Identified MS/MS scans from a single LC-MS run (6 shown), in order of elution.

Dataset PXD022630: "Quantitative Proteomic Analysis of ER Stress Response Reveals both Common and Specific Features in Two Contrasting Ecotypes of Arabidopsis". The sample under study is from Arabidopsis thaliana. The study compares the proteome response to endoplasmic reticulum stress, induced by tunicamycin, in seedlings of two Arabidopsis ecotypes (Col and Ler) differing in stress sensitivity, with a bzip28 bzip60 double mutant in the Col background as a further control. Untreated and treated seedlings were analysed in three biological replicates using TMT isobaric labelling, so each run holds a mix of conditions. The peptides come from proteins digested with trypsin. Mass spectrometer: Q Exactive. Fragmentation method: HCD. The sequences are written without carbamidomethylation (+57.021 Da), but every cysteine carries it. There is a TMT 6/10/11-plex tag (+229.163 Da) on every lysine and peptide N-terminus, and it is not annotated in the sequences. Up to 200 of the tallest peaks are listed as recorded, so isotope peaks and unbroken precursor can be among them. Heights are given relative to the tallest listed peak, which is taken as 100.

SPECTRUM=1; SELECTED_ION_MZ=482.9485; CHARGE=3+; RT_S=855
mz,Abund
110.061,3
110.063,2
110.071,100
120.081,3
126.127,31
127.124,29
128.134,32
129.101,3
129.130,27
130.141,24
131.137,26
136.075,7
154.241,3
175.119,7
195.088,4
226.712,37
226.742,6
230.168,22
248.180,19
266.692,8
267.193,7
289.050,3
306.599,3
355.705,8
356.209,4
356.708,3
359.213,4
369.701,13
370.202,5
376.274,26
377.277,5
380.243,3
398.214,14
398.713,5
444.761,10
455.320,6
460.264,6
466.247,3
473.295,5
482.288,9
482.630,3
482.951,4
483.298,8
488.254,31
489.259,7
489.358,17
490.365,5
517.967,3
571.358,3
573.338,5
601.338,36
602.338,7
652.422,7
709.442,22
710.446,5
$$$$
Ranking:
  EELHGYIK, probability 99%
Explained intensity: 76%
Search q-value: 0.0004
Neutral mass: 1445.824 Da
Peak annotations:
y(1) 376.27
y(2) 489.36
y(3) 652.42
y(4) 709.44
b(1) 359.21
b(2) 488.25
b(3) 601.34
b(4)++ 369.70
b(5)++ 398.21
a(2) 460.26
a(3) 573.34
precursor+++ 482.95
internal HG 195.09
Imm-H 110.07
Imm-Y 136.08
cleaved tag 230.17
reporter ion 126.13
reporter ion 127.12
reporter ion 128.13
reporter ion 129.13
reporter ion 130.14
reporter ion 131.14
b(4)++ M+1 370.20
y(1) M+1 377.28
b(5)++ M+1 398.71
b(2) M+1 489.26
y(2) M+1 490.37
b(3) M+1 602.34
y(4) M+1 710.45

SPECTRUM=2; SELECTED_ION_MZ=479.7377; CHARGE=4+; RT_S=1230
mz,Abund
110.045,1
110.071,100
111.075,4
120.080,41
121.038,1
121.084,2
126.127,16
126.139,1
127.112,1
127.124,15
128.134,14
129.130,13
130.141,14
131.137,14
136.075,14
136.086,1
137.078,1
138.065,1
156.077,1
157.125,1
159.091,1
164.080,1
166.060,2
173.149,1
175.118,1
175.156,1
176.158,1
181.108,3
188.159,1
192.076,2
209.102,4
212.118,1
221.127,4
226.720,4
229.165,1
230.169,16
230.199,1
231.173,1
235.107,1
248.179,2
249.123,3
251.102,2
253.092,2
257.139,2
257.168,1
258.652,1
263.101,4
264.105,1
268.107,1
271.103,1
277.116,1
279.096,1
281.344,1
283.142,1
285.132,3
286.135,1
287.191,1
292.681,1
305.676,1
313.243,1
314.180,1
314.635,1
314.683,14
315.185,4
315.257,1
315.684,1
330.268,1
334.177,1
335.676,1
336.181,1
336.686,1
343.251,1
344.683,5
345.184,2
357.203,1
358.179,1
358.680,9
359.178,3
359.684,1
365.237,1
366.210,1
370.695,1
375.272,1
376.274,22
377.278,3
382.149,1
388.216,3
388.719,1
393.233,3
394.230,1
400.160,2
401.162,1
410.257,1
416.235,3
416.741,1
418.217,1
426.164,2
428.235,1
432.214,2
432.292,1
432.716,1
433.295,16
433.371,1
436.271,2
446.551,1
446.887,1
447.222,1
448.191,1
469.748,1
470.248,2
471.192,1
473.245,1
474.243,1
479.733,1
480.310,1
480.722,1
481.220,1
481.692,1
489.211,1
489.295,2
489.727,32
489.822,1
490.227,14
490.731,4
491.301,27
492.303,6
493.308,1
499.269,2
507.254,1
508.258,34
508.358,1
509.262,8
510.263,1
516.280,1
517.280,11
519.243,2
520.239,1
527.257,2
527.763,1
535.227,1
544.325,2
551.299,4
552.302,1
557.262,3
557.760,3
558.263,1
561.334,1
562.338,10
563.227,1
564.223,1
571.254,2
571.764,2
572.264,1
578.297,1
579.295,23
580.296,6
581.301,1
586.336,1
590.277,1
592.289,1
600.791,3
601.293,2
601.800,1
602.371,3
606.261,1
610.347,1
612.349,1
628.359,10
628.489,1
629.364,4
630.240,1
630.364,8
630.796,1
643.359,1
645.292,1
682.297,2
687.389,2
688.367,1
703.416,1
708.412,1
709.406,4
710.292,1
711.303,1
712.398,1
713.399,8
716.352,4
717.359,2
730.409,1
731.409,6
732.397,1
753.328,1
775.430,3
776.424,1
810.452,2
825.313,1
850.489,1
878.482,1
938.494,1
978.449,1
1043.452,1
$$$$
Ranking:
  YDAHFDYFHDK, probability 99%
Explained intensity: 77%
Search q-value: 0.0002
Neutral mass: 1914.922 Da
Peak annotations:
y(1) 376.27
y(2) 491.30
y(3) 628.36
y(3)++ 314.68
y(4) 775.43
y(4)++ 388.22
y(5) 938.49
y(5)++ 469.75
y(6)++ 527.26
y(7)++ 600.79
y(8)+++ 446.55
b(1) 393.23
b(2) 508.26
b(3) 579.30
b(4) 716.35
b(4)++ 358.68
b(5)++ 432.21
b(6) 978.45
b(6)++ 489.73
b(7)++ 571.25
y(3)-H2O 610.35
y(3)-H2O++ 305.68
a(1) 365.24
a(3) 551.30
a(4) 688.37
precursor++++ 479.73
internal AH-CO 181.11
internal AH 209.10
internal FD-CO 235.11
internal DY-CO 251.10
internal HD 253.09
internal HF-CO 257.14
internal FD 263.10
internal DY 279.10
internal HF 285.13
internal HFD 400.16
internal FDY 426.16
internal YFH 448.19
internal DAHF 471.19
internal HFDY 563.23
Imm-H 110.07
Imm-F 120.08
Imm-Y 136.08
cleaved tag 230.17
reporter ion 126.13
reporter ion 127.12
reporter ion 128.13
reporter ion 129.13
reporter ion 130.14
reporter ion 131.14
Imm-H M+1 111.08
Imm-F M+1 121.08
Imm-Y M+1 137.08
cleaved tag M+1 231.17
internal FD M+1 264.11
internal HF M+1 286.14
y(3)++ M+1 315.19
y(3)++ M+2 315.68
b(4)++ M+1 359.18
b(4)++ M+2 359.68
y(1) M+1 377.28
y(4)++ M+1 388.72
b(1) M+1 394.23
internal HFD M+1 401.16
b(5)++ M+1 432.72
y(8)+++ M+1 446.89
y(8)+++ M+2 447.22
y(5)++ M+1 470.25
b(6)++ M+1 490.23
b(6)++ M+2 490.73
y(2) M+1 492.30
y(2) M+2 493.31
b(2) M+1 509.26
b(2) M+2 510.26
y(6)++ M+1 527.76
a(3) M+1 552.30
internal HFDY M+1 564.22
b(7)++ M+1 571.76
b(7)++ M+2 572.26
b(3) M+1 580.30
b(3) M+2 581.30
y(7)++ M+1 601.29
y(7)++ M+2 601.80
y(3) M+1 629.36
b(4) M+1 717.36
y(4) M+1 776.42

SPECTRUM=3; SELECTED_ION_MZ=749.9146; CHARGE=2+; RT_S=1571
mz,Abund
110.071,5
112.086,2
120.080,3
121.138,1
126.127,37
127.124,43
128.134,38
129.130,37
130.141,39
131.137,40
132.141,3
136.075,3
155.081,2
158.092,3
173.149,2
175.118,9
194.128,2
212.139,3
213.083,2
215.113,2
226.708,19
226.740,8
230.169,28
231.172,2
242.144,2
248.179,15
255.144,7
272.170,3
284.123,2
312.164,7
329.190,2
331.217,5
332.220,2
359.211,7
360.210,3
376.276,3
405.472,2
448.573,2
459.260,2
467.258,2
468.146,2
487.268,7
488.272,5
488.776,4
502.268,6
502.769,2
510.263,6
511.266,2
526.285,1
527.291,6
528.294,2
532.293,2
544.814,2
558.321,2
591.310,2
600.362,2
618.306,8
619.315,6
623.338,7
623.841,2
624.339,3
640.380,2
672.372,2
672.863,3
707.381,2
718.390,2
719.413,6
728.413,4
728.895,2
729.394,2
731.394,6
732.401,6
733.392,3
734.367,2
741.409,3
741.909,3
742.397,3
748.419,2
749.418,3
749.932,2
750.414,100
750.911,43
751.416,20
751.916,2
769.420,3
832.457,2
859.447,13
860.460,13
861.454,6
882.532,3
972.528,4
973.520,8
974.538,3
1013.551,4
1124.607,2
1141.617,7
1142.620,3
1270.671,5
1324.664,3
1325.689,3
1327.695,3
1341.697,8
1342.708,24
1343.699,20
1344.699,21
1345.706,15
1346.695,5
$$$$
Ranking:
  EQMLQLPTGPR, probability 99%
Explained intensity: 47%
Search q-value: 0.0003
Neutral mass: 1497.815 Da
Peak annotations:
y(1) 175.12
y(2) 272.17
y(3) 329.19
y(5) 527.29
y(6) 640.38
b(1) 359.21
b(2) 487.27
b(3) 618.31
b(4) 731.39
b(5) 859.45
b(6) 972.53
y(1)-NH3 158.09
y(2)-NH3 255.14
y(3)-NH3 312.16
y(5)-NH3 510.26
y(6)-NH3 623.34
a(1) 331.22
precursor-NH3++ 741.41
Imm-R-NH3 112.09
cleaved tag 230.17
reporter ion 126.13
reporter ion 127.12
reporter ion 128.13
reporter ion 129.13
reporter ion 130.14
reporter ion 131.14
reporter ion M+1 132.14
cleaved tag M+1 231.17
a(1) M+1 332.22
b(1) M+1 360.21
y(5)-NH3 M+1 511.27
y(5) M+1 528.29
y(6)-NH3 M+1 624.34
precursor-NH3++ M+1 741.91
b(5) M+1 860.46
b(5) M+2 861.45

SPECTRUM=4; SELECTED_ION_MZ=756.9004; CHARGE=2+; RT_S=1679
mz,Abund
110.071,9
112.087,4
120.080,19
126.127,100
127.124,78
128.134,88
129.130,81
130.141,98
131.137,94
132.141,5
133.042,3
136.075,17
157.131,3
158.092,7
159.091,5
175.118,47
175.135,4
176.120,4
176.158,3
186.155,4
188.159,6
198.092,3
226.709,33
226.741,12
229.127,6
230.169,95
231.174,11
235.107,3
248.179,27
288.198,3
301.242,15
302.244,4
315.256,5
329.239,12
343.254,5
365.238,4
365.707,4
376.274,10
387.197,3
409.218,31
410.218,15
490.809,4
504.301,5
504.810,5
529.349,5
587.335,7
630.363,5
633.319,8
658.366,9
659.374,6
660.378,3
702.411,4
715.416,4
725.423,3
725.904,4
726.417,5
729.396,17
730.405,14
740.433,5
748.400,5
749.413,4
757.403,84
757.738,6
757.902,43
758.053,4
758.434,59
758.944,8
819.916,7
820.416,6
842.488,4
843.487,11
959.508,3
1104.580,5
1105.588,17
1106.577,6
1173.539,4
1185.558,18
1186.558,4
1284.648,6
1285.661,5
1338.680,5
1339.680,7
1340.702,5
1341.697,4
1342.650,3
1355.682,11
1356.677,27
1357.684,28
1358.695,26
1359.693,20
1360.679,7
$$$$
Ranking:
  VGGSGAALFDYAR, probability 99%
Explained intensity: 59%
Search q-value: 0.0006
Neutral mass: 1511.786 Da
Peak annotations:
y(1) 175.12
y(3) 409.22
b(1) 329.24
b(5) 587.34
b(6) 658.37
b(7) 729.40
b(8) 842.49
b(10) 1104.58
b(12) 1338.68
y(1)-NH3 158.09
y(2)-NH3 229.13
a(1) 301.24
Imm-R-NH3 112.09
Imm-F 120.08
Imm-Y 136.08
cleaved tag 230.17
reporter ion 126.13
reporter ion 127.12
reporter ion 128.13
reporter ion 129.13
reporter ion 130.14
reporter ion 131.14
reporter ion M+1 132.14
y(1) M+1 176.12
cleaved tag M+1 231.17
a(1) M+1 302.24
y(3) M+1 410.22
b(6) M+1 659.37
b(6) M+2 660.38
b(7) M+1 730.41
b(12) M+1 1339.68
b(12) M+2 1340.70
b(12) M+3 1341.70

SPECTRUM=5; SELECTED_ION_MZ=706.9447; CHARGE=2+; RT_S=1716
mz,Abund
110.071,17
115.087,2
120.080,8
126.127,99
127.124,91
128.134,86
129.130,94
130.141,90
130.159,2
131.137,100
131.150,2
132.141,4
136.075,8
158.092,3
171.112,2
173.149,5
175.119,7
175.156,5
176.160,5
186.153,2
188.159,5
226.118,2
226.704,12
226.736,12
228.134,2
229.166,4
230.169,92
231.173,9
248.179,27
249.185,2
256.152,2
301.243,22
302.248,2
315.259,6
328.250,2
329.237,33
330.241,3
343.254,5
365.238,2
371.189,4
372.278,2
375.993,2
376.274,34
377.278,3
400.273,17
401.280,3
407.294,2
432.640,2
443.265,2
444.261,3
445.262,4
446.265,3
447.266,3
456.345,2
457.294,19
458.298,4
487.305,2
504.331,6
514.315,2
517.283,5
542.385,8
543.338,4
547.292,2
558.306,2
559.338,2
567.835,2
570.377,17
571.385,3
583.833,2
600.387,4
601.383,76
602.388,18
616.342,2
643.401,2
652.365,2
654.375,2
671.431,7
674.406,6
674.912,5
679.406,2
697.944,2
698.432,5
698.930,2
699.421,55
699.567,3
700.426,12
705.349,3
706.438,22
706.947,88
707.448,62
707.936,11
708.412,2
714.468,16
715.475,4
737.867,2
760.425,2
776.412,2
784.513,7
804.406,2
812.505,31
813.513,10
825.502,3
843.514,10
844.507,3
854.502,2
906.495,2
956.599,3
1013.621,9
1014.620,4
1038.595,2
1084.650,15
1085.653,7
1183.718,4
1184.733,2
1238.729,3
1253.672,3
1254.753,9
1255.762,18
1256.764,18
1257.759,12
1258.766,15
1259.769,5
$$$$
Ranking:
  VAGIELPQK, probability 99%
Explained intensity: 79%
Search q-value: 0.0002
Source protein: Importin subunit beta-1 (KPNB1, Q9FJD4)
Neutral mass: 1411.875 Da
Peak annotations:
y(1) 376.27
y(2) 504.33
y(3) 601.38
y(4) 714.47
y(5) 843.51
y(6) 956.60
y(7) 1013.62
y(8) 1084.65
b(1) 329.24
b(2) 400.27
b(3) 457.29
b(4) 570.38
b(5) 699.42
b(6) 812.51
y(2)-NH3 487.31
y(5)-H2O 825.50
a(1) 301.24
a(2) 372.28
a(4) 542.39
a(5) 671.43
a(6) 784.51
precursor-H2O++ 697.94
precursor-NH3++ 698.43
precursor++ 706.95
internal GI 171.11
internal PQ 226.12
internal AGIE 371.19
cleaved tag 230.17
reporter ion 126.13
reporter ion 127.12
reporter ion 128.13
reporter ion 129.13
reporter ion 130.14
reporter ion 131.14
reporter ion 131.15
reporter ion M+1 132.14
cleaved tag M+1 231.17
a(1) M+1 302.25
b(1) M+1 330.24
y(1) M+1 377.28
b(2) M+1 401.28
b(3) M+1 458.30
b(4) M+1 571.39
y(3) M+1 602.39
precursor-NH3++ M+1 698.93
b(5) M+1 700.43
precursor++ M+1 707.45
y(4) M+1 715.48
b(6) M+1 813.51
y(5) M+1 844.51
y(7) M+1 1014.62
y(8) M+1 1085.65

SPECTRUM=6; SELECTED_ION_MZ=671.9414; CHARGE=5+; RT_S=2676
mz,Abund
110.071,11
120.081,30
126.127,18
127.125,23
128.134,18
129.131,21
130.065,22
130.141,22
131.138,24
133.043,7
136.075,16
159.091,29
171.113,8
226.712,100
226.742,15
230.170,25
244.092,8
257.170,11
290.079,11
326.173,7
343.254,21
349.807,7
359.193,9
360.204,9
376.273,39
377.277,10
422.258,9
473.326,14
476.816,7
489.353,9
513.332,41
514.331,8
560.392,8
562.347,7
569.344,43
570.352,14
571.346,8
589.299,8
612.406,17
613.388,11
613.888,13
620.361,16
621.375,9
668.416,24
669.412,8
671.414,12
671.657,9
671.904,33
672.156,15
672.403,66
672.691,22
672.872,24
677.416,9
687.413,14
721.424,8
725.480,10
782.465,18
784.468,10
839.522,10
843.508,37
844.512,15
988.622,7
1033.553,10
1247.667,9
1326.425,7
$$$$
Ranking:
  LPEVNEEGSQWTDCELTDAINLVHK, probability 90%
Explained intensity: 44%
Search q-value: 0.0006
Neutral mass: 3354.671 Da
Peak annotations:
y(1) 376.27
y(2) 513.33
y(2)++ 257.17
y(3) 612.41
y(4) 725.48
y(5) 839.52
y(6)++ 476.82
y(9)++ 620.36
b(1) 343.25
b(3) 569.34
b(4) 668.42
b(5) 782.47
internal PEV 326.17
Imm-H 110.07
Imm-C(cam) 133.04
Imm-W 159.09
cleaved tag 230.17
reporter ion 126.13
reporter ion 127.13
reporter ion 128.13
reporter ion 129.13
reporter ion 130.14
reporter ion 131.14
y(1) M+1 377.28
y(2) M+1 514.33
b(3) M+1 570.35
b(4) M+1 669.41